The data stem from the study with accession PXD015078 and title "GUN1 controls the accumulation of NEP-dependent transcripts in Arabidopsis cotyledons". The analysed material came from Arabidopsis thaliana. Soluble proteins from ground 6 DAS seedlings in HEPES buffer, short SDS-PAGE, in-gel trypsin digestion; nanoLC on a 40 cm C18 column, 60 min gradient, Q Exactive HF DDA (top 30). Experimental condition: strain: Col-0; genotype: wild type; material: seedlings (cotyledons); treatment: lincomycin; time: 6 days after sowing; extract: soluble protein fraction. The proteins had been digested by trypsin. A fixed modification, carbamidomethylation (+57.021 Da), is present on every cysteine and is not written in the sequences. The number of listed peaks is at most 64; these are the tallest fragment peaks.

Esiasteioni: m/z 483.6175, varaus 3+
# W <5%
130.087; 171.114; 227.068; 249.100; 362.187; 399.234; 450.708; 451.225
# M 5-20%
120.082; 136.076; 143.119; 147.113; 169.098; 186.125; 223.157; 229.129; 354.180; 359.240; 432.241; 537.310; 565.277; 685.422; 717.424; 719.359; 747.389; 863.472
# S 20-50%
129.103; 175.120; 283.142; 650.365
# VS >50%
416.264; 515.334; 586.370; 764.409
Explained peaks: [(416.264, "y4"), (515.334, "y5"), (764.409, "b9"), (586.370, "y6"), (283.142, "int PAN"), (175.120, "y1"), (650.365, "b8"), (432.241, "b10^2"), (863.472, "b10"), (229.129, "y2-NH3"), (359.240, "y3"), (747.389, "b9-NH3"), (143.119, "int VA-CO"), (169.098, "b4-NH3^2"), (354.180, "int APAN"), (399.234, "y4-NH3"), (171.114, "int VA")]
Candidate: KAPGGAPANVAVGIAR
Probability: 90%
PTMs: none | Precursor mass error: +3.3 ppm | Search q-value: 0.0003 | Neutral mass: 1447.831 Da